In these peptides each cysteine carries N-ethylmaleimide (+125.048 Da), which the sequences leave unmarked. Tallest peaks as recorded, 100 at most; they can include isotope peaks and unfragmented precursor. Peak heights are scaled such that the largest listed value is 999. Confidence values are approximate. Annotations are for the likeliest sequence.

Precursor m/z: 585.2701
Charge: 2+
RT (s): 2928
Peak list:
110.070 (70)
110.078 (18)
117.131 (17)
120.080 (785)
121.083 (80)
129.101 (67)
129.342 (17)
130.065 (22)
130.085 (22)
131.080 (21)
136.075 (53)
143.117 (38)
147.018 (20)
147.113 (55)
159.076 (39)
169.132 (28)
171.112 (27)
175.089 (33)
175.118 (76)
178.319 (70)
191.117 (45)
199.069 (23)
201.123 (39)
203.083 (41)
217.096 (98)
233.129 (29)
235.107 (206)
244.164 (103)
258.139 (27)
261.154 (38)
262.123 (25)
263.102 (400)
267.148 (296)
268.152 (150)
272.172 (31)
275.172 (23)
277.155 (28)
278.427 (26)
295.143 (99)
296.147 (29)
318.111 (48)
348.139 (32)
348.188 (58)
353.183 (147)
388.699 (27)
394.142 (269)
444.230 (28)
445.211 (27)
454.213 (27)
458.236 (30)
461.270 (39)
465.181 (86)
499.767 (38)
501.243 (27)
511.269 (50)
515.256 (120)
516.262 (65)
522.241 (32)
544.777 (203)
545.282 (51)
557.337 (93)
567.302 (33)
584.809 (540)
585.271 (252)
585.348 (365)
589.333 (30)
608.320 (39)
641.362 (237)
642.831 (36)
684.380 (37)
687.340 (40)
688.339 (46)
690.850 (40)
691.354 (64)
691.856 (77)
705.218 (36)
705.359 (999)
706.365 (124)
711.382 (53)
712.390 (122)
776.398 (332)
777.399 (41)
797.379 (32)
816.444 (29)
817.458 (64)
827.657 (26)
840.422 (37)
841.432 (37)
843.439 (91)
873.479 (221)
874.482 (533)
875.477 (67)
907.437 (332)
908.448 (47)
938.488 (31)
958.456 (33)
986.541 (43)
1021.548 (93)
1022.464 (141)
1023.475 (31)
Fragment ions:
705.359  y6
120.080  immonium F
263.102  b2
907.437  y8
776.398  y7
394.142  b3
585.271  p 2+
641.362  y6-CH4SO
235.107  a2
353.183  y6 2+
1022.464  y9
706.365  y6 iso1
843.439  y8-CH4SO
465.181  b4
121.083  immonium F iso1
129.101  y1-H2O
348.188  y3
147.113  y1
318.111  int DMA
908.448  y8 iso1
688.339  y6-NH3
777.399  y7 iso1
203.083  int MA
687.340  y6-H2O
201.123  int LS
461.270  y4
261.154  y2
175.089  int MA-CO
1023.475  y9 iso1
445.211  y8-H2O 2+
388.699  y7 2+
130.085  y1-NH3
Leading candidate: FDMAPM(ox)LSNK - secure
Mods: oxidation on M6
Calculated monoisotopic mass: 1168.5257 Da
Precursor mass error: -0.0 ppm
Intensity explained: 51%
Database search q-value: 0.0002

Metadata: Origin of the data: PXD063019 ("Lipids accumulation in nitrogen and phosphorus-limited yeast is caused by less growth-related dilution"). Organisms in this study: Yarrowia lipolytica and Rhodotorula toruloides. Experimental condition: strain: IFO0880; material: cells; method: label-free data-dependent acquisition, Orbitrap Fusion Lumos. The sample was digested using trypsin. Fragmentation mode: HCD.